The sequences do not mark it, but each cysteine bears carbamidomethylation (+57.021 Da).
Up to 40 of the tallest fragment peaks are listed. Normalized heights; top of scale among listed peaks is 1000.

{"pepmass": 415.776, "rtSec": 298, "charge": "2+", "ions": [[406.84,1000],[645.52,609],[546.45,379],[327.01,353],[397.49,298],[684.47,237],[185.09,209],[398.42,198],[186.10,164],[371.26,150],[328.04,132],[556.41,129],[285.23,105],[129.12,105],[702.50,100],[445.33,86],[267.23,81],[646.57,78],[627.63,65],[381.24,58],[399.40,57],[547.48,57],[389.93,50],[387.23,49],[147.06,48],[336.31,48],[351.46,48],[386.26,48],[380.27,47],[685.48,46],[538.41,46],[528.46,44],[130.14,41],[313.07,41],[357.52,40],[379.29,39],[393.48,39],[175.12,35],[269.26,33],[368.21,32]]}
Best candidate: GKVTGIKK (prob. 99%)
Elemental formula: C37H71N11O10
Calculated monoisotopic mass: 829.5385 Da
Bond coverage: 5 of 7
Organism: Staphylococcus aureus
Observed mass: 829.537 Da
Order not shown by the fragments: G1-K2, G5-I6
Identified fragments: 129.12 y1-H2O | 147.06 y1 | 267.23 b3-H2O | 285.23 b3 | 368.21 b4-H2O | 371.26 y3-NH3 | 386.26 b4 | 406.84 prec-H2O^2 | 445.33 y4 | 538.41 b6-H2O | 546.45 y5 | 547.48 y5 13C | 556.41 b6 | 645.52 y6 | 646.57 y6 13C | 684.47 b7 | 685.48 b7 13C

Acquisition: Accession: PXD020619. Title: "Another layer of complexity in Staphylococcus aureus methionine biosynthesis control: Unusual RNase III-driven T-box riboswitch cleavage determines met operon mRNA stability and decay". The analysed material came from Staphylococcus aureus subsp. aureus str. Newman. The protease here was trypsin. Fragmentation mode: CID. Low-resolution MS/MS; allow 0.5 m/z on fragment masses.